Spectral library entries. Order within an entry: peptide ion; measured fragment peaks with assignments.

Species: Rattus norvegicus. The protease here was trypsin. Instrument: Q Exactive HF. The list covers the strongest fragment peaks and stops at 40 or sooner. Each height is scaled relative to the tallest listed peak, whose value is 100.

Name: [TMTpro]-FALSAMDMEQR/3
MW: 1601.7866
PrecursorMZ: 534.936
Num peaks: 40
158.092 4 y1-NH3
159.076 4 internal-SA
175.090 5
175.119 14 y1
183.113 5
219.080 5 internal-MD-CO
247.075 8 internal-MD
254.150 3
268.140 3
269.124 3
286.151 8 y2-NH3
303.178 24 y2
305.214 5 cleaved tag
318.112 3 internal-AMD
380.157 3
424.288 8 a1
432.220 12 y3
451.320 3
452.283 48 b1
468.278 5
495.325 8 a2
523.320 100 b2
538.352 3
563.260 45 y4
581.362 3
608.409 6 a3
636.404 39 b3
661.260 4 y5-NH3
678.287 69 y5
695.442 3 a4
705.426 50 b4-H2O
723.436 30 b4
748.468 8
766.478 3 a5
776.462 10 b5-H2O
794.473 14 b5
809.327 47 y6
880.364 20 y7
949.383 3 y8-H2O
967.397 25 y8
Est. probability: 99%

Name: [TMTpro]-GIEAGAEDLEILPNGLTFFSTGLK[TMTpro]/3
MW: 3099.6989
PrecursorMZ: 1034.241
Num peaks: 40
201.123 5
212.103 6 internal-PN
243.134 6 internal-IE
245.077 6 internal-ED
269.125 12 internal-PNG
354.214 8
358.161 6 internal-EDL
373.136 7 internal-GAED
382.209 8 internal-LPNG
444.173 8
451.320 31 y1
465.246 7
475.320 9 b2
564.404 10 y2
604.363 24 b3
621.426 28 y3
675.400 27 b4
722.474 20 y4
732.421 40 b5
803.458 57 b6
809.506 38 y5
864.491 6
932.501 36 b7
956.574 29 y6
1029.517 7 b8-H2O
1047.528 100 b8
1103.643 20 y7
1160.612 29 b9
1204.691 21 y8
1261.660 5 a10
1271.645 5 b10-H2O
1289.655 75 b10
1374.801 6 y10
1402.740 41 b11
1515.824 37 b12
1567.876 11 y12-H2O
1585.892 55 y12
1698.976 6 y13
1910.044 5
2067.169 35
Est. probability: 99%